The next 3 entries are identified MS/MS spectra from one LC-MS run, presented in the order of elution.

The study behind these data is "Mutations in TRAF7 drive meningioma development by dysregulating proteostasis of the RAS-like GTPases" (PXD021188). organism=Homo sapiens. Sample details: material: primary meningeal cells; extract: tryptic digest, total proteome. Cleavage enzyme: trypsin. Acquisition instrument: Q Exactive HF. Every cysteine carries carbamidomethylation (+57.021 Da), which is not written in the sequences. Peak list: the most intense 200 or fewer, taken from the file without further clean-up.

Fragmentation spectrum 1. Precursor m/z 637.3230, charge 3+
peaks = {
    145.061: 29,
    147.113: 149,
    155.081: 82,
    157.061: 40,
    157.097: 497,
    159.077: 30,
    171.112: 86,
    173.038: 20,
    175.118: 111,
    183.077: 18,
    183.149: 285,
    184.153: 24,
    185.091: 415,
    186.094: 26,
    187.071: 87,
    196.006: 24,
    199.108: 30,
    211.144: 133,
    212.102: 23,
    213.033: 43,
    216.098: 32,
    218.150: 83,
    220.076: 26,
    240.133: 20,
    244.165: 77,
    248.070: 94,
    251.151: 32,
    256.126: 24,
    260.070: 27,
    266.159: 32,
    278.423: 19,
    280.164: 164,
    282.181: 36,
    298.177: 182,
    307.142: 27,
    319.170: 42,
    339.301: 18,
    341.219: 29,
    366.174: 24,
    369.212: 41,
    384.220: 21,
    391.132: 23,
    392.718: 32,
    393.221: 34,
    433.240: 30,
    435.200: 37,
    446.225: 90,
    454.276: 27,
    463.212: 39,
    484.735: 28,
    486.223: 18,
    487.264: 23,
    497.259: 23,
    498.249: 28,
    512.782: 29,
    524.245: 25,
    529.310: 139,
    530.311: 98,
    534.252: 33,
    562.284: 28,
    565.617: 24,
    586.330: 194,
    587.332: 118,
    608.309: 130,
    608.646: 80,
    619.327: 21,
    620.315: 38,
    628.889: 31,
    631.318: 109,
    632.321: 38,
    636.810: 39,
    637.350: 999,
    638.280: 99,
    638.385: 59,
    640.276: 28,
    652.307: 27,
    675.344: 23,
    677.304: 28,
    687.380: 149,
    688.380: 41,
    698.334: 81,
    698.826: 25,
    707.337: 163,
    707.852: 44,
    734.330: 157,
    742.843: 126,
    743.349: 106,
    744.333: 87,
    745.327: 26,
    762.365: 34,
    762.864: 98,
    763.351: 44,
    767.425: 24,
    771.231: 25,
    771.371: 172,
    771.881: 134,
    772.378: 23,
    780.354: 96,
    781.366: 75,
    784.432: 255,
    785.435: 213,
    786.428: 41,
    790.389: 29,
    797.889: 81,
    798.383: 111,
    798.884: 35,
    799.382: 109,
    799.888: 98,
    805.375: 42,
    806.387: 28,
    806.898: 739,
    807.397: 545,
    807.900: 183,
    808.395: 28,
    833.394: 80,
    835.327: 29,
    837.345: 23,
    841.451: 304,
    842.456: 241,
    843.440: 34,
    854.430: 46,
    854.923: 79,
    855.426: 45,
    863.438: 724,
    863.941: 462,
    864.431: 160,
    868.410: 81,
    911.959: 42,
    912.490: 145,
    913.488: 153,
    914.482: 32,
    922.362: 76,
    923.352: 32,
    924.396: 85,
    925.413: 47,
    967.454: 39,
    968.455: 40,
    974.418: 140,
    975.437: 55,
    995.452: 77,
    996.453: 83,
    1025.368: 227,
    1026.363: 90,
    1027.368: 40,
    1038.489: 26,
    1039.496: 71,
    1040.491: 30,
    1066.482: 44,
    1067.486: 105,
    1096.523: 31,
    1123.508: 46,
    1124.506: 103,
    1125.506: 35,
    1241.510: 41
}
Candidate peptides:
- SPLAQMEEERREHVAK (confident, 99%)
Monoisotopic mass: 1908.9476 Da | Error: -0.2 ppm | Backbone bonds with an ion: 9 of 15 | Source protein: Septin-7 (SEPTIN7, Q16181) | Protein positions: 334-349 | Residues the ladder does not order: M6-E8, E9-E12, H13-V14
Marked peaks:
147.113  y1
157.097  a2
171.112  VA internal
183.149  PL-CO internal
184.153  PL-CO internal iso1
185.091  b2
186.094  b2 iso1
211.144  PL internal
218.150  y2
280.164  b3-H2O
282.181  PLA internal
298.177  b3
341.219  a4
366.174  EHV internal
369.212  b4
454.276  y4
512.782  y8 2+
608.309  y15 3+
608.646  y15 3+ iso1
631.318  parent-H2O 3+
698.334  y11-H2O 2+
698.826  y11-NH3 2+
707.337  y11 2+
762.365  y12-H2O 2+
762.864  y12-NH3 2+
771.371  y12 2+
797.889  y13-H2O 2+
798.383  y13-NH3 2+
798.884  y13-NH3 2+ iso1
806.898  y13 2+
807.397  y13 2+ iso1
807.900  y13 2+ iso2
808.395  y13 2+ iso3
854.430  y14-H2O 2+
854.923  y14-NH3 2+
855.426  y14-NH3 2+ iso1
863.438  y14 2+
863.941  y14 2+ iso1
911.959  y15 2+

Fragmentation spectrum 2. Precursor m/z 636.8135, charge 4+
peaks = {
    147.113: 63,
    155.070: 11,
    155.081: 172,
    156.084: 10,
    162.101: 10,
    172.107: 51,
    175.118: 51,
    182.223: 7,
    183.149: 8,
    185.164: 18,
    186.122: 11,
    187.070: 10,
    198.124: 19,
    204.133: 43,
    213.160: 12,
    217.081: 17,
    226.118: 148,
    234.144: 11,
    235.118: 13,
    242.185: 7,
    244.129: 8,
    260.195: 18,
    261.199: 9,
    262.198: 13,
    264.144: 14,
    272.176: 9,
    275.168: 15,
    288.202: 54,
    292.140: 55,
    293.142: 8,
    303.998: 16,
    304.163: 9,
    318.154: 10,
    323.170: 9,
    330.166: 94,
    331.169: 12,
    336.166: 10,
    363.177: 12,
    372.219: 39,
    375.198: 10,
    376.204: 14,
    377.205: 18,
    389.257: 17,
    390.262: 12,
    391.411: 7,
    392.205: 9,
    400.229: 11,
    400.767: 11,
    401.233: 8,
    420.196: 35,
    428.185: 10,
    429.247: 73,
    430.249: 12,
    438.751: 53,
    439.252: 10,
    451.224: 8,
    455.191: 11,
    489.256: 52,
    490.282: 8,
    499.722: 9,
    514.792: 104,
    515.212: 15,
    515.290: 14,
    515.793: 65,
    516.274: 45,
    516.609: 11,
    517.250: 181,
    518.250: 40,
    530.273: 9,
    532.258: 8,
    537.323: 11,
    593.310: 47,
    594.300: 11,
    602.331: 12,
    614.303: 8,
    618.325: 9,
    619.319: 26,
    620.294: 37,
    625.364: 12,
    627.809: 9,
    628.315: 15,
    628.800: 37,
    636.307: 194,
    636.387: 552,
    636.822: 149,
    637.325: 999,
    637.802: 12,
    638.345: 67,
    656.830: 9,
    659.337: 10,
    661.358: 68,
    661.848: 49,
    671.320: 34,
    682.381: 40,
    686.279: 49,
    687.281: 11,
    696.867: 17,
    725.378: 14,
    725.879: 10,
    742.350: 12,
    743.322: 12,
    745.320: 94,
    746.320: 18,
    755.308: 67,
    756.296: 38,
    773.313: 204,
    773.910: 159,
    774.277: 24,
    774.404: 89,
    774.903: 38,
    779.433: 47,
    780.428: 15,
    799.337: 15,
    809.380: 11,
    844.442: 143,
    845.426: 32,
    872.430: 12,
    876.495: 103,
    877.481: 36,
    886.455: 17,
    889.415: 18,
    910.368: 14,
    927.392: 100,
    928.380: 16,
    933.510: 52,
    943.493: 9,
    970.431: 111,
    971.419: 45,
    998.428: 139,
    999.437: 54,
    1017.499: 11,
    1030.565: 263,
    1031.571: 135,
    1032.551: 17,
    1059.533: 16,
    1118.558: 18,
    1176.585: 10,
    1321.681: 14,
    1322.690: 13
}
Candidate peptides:
- GDRGENGSPGAPGAPGHPGPPGPVGPAGK (confident, 99%)
Monoisotopic mass: 2543.2265 Da | Error: -0.6 ppm | Backbone bonds with an ion: 19 of 28 | Source protein: Collagen alpha-1(III) chain (COL3A1, P02461) | Protein positions: 1032-1060 | Residues the ladder does not order: G1-E5, N6-G7, P9-G10, P15-H17, P23-V24
Marked peaks:
147.113  y1
155.081  PG internal
156.084  PG internal iso1
186.122  y2-H2O
187.070  GE internal
204.133  y2
226.118  PGA internal
235.118  HP internal
275.168  y3
292.140  PGH internal
293.142  PGH internal iso1
323.170  PGAP internal
363.177  APGH internal
372.219  y4
429.247  y5
430.249  y5 iso1
438.751  y10 2+
439.252  y10 2+ iso1
451.224  PGAPGA internal
455.191  b10-H2O 2+
499.722  b11 2+
515.212  b5
516.274  y18 3+
516.609  y18 3+ iso1
517.250  PGAPGH internal
518.250  PGAPGH internal iso1
625.364  y7
661.358  y15 2+
682.381  y8
686.279  b7
687.281  b7 iso1
696.867  y16 2+
725.378  y17 2+
725.879  y17 2+ iso1
745.320  a8
746.320  a8 iso1
755.308  b8-H2O
756.296  b8-NH3
773.313  b8
773.910  y18 2+
779.433  y9
876.495  y10
886.455  y21 2+
910.368  b10-NH3
927.392  b10
933.510  y11
970.431  a11
998.428  b11
999.437  b11 iso1
1030.565  y12
1031.571  y12 iso1
1321.681  y15
1322.690  y15 iso1

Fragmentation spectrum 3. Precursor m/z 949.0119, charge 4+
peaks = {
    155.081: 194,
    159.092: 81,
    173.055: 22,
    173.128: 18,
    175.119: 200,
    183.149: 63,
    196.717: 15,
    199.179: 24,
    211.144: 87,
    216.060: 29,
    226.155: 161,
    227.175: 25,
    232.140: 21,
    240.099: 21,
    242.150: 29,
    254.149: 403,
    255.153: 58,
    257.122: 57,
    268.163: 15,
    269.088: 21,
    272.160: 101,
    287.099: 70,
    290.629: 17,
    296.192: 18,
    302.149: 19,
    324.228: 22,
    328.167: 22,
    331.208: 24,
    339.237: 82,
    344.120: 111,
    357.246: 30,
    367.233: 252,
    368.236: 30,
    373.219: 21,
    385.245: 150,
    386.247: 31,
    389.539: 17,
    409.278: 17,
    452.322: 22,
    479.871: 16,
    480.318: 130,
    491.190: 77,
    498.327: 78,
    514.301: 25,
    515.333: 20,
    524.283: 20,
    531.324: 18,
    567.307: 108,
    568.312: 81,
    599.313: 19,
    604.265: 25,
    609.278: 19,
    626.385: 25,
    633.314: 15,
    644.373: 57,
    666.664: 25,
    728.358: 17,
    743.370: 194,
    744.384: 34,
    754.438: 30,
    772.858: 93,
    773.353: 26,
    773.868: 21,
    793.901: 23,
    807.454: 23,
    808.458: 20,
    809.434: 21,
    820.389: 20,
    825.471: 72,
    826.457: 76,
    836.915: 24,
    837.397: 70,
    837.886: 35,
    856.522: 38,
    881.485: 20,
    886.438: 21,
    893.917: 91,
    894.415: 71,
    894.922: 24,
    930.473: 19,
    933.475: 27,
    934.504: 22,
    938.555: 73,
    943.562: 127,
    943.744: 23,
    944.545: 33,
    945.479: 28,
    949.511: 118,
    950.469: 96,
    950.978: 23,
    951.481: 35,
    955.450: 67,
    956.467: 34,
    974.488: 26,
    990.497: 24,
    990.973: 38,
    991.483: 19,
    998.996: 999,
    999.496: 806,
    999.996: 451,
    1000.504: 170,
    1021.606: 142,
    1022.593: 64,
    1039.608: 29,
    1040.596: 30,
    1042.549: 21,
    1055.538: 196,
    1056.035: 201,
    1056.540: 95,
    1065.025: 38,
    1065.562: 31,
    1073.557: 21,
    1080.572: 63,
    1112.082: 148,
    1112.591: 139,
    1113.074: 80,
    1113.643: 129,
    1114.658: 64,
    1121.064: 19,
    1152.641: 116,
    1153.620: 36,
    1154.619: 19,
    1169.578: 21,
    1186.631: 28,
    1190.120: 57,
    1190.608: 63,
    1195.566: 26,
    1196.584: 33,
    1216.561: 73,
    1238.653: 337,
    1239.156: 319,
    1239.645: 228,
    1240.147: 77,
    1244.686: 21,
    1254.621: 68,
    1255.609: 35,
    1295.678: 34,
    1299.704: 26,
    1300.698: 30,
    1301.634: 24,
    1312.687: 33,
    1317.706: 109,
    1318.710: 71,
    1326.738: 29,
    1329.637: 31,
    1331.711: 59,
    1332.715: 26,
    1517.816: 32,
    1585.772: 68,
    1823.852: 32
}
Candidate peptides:
- ASLLIQQALTMFPGVLLPLLESCSVRPDASVSSHR (confident, 99%)
Monoisotopic mass: 3792.0066 Da | Error: +3.1 ppm | Backbone bonds with an ion: 19 of 34 | Source protein: Ribosome quality control complex subunit TCF25 (TCF25, Q9BQ70) | Protein positions: 447-481 | Residues the ladder does not order: A1-L3, M11-F12, G14-V15, P18-L19, S22-R26, P27-D28, A29-H34
Marked peaks:
155.081  PG internal
175.119  y1
183.149  LP-CO internal
199.179  LL-CO internal
211.144  LP internal
227.175  LL internal
242.150  IQ internal
254.149  b3-H2O
255.153  b3-H2O iso1
257.122  QQ internal
272.160  b3
302.149  FPG internal
324.228  LLP internal
328.167  y6-NH3 2+
357.246  a4
367.233  b4-H2O
368.236  b4-H2O iso1
385.245  b4
386.247  b4 iso1
480.318  b5-H2O
498.327  b5
567.307  y5-H2O
568.312  y5-H2O iso1
626.385  b6
743.370  y7
754.438  b7
772.858  y14 2+
773.353  y14 2+ iso1
807.454  b8-H2O
808.458  b8-H2O iso1
825.471  b8
837.397  y15 2+
893.917  y16 2+
894.415  y16 2+ iso1
894.922  y16 2+ iso2
938.555  b9
955.450  y9
990.497  y18-NH3 2+
998.996  y18 2+
999.496  y18 2+ iso1
999.996  y18 2+ iso2
1000.504  y18 2+ iso3
1021.606  b10-H2O
1022.593  b10-NH3
1039.608  b10
1055.538  y19 2+
1056.035  y19 2+ iso1
1056.540  y19 2+ iso2
1112.082  y20 2+
1112.591  y20 2+ iso1
1152.641  b11-H2O
1153.620  b11-NH3
1154.619  b11-NH3 iso1
1190.120  y22 2+
1238.653  y23 2+
1239.156  y23 2+ iso1
1299.704  b12-H2O
1300.698  b12-NH3
1317.706  b12
1318.710  b12 iso1